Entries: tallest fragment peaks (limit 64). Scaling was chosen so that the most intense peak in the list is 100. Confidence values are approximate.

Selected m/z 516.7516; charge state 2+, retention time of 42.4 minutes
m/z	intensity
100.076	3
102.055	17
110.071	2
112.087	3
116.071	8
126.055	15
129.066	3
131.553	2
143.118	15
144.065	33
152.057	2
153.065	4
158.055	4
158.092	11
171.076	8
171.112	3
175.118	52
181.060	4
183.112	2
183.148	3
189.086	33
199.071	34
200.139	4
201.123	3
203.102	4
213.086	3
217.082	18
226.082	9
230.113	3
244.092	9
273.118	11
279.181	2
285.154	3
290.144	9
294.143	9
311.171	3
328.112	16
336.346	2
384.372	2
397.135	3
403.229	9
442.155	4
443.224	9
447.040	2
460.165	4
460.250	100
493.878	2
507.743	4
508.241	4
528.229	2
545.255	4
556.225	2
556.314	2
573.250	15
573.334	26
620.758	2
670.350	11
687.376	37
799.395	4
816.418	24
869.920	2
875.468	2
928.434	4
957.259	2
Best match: DTENIGLDR
Match confidence: very strong, 99%
Other candidates: none
Modifications: none
Chemical formula: C41H69N13O18
Theoretical neutral mass: 1031.4884 Da
Explained intensity: 76%
Bonds covered: 7 of 8
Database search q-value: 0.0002
Peak annotations: y_1 = 175.118, y_2 = 290.144, y_3 = 403.229, y_4 = 460.250, y_5 = 573.334, y_6 = 687.376, y_7 = 816.418, b_2 = 217.082, b_4 = 460.165, b_5 = 573.250, y_1-NH3 = 158.092, y_2-NH3 = 273.118, y_4-NH3 = 443.224, y_6-NH3 = 670.350, y_7-NH3 = 799.395, b_2-H2O = 199.071, b_3-H2O = 328.112, b_4-H2O = 442.155, b_5-NH3 = 556.225, a_2 = 189.086, a_5 = 545.255, precursor-H2O(2+) = 507.743, precursor-NH3(2+) = 508.241, internal-IG-CO = 143.118, internal-IG = 171.112, internal-EN-H2O = 226.082, internal-EN = 244.092, internal-NIG = 285.154, imm. E = 102.055, imm. R-NH3 = 112.087

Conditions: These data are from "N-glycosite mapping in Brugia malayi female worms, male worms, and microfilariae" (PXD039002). Sample source (organism): Brugia malayi. Recorded for this sample: material: whole worms; time: adult female; treatment: PNGase F deglycosylation in 18O water; extract: total tryptic peptides (no enrichment). The digest was prepared with trypsin. Note that the data were acquired on Q Exactive with HCD fragmentation.